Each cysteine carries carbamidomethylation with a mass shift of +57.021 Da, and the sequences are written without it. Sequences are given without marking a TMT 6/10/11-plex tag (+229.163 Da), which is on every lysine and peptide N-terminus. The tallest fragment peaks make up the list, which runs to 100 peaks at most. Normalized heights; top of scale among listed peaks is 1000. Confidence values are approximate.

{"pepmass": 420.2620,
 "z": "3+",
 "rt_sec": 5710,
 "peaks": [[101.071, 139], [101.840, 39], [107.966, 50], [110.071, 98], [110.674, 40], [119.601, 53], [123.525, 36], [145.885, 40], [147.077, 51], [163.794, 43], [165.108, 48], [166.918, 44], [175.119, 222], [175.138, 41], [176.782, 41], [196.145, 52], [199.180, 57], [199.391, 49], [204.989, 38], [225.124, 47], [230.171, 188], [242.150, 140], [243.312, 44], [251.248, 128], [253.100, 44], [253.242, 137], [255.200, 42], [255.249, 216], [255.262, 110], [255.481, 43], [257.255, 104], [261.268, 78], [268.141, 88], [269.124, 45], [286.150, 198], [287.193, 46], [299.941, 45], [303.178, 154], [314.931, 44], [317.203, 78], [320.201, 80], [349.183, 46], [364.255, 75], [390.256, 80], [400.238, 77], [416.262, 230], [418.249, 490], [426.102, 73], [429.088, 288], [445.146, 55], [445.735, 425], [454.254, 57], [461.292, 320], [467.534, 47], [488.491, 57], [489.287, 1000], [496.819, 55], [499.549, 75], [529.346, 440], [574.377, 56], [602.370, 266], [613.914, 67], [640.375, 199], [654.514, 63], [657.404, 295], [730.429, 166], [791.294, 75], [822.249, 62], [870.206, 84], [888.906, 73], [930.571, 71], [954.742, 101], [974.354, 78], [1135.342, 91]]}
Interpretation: STAIQLIQR
Assignment confidence: confident, 99%
Precursor error: +2.7 ppm
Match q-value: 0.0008
Observed mass: 1257.764 Da
Order not shown by the fragments: none
Annotation: 101.071: Imm-Q, 175.119: y1, 230.171: whole tag, 242.150: internal IQ, 286.150: y2-NH3, 303.178: y2, 317.203: b1, 390.256: a2, 400.238: b2-H2O, 416.262: y3, 418.249: b2, 461.292: a3, 489.287: b3, 529.346: y4, 574.377: a4, 602.370: b4, 640.375: y5-NH3, 657.404: y5, 730.429: b5

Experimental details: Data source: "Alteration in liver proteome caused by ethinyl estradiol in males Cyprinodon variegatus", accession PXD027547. Organism(s): Cyprinodon variegatus. Recorded for this sample: run type: fraction series; material: liver; sex: male; TMT mix: 5 ethinyl estradiol 100 ng/L pools and 5 solvent control (DMSO) pools; time: 7 days exposure. Cleaved with trypsin. Analysis was carried out on LTQ Orbitrap Elite.